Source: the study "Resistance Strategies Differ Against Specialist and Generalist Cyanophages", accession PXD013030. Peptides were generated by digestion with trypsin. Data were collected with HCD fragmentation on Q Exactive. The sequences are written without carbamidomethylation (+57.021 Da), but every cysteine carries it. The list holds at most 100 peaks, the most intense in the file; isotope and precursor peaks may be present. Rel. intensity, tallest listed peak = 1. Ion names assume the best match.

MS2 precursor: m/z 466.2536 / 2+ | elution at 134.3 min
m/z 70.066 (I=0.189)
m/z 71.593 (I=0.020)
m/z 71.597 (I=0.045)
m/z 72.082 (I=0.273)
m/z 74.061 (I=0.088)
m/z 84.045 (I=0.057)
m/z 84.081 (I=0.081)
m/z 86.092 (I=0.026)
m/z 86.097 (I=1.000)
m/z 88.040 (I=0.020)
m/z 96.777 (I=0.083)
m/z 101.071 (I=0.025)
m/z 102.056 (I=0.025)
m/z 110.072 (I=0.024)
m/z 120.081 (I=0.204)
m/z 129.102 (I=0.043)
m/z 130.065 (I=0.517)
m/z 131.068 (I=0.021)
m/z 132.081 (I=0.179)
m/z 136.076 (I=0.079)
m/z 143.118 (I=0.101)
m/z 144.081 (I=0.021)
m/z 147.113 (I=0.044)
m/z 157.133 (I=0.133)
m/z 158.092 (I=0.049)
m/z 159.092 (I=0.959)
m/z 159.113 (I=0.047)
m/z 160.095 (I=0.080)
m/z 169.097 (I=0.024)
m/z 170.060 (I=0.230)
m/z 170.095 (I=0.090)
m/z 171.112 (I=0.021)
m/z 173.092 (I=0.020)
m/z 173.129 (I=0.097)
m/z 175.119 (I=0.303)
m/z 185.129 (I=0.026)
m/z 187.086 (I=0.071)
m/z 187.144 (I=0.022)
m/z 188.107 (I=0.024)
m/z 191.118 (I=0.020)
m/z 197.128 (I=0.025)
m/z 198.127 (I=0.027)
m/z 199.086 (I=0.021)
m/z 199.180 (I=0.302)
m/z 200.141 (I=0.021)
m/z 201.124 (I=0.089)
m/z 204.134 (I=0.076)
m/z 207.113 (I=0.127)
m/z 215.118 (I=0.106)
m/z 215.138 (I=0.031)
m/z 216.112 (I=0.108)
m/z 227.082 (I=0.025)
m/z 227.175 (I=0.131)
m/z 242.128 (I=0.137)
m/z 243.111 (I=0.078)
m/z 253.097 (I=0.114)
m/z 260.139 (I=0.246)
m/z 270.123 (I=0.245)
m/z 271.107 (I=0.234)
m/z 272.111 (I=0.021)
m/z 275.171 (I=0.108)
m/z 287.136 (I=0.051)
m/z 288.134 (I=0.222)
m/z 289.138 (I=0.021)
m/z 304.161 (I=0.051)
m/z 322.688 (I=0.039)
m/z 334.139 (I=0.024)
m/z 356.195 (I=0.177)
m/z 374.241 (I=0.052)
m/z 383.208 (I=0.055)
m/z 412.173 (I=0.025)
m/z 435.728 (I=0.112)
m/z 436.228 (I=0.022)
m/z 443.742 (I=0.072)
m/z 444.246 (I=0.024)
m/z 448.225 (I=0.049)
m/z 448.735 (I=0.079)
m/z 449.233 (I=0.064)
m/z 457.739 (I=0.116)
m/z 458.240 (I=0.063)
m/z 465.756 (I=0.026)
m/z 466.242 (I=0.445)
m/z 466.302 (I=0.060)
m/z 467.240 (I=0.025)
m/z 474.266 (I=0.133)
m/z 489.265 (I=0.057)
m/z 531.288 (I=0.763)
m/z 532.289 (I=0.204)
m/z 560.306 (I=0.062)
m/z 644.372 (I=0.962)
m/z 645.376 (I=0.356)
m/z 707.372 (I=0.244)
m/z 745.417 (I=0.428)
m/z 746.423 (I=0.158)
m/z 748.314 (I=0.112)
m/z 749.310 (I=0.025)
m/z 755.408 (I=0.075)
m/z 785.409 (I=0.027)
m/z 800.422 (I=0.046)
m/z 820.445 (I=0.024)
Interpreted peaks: 74.061 is imm T, 84.045 is imm E-H2O, 86.097 is imm L/I, 102.056 is imm E, 143.118 is internal LG-CO, 158.092 is y1-NH3+, 159.092 is imm W, 160.095 is imm W iso1, 171.112 is internal LG, 175.119 is y1+, 187.144 is internal TL-CO, 197.128 is internal TL-H2O, 215.138 is internal TL, 260.139 is a2+, 270.123 is b2-H2O+, 287.136 is y2-NH3+, 288.134 is b2+, 289.138 is b2+ iso1, 304.161 is y2+, 322.688 is y6++, 383.208 is b3-H2O+, 457.739 is prec-NH3++, 458.240 is prec-NH3++ iso1, 474.266 is y4+, 531.288 is y5+, 532.289 is y5+ iso1, 644.372 is y6+, 645.376 is y6+ iso1, 745.417 is y7+, 746.423 is y7+ iso1
First choice: WTLGGIER
ID confidence: 0.99
Elemental formula: C42H66N12O12; Theoretical neutral mass: 930.4923 Da; Mass error: +0.4 ppm; Share of listed intensity explained: 52%; Bonds covered: 6 of 7; Stretches of unproven order: G5-I6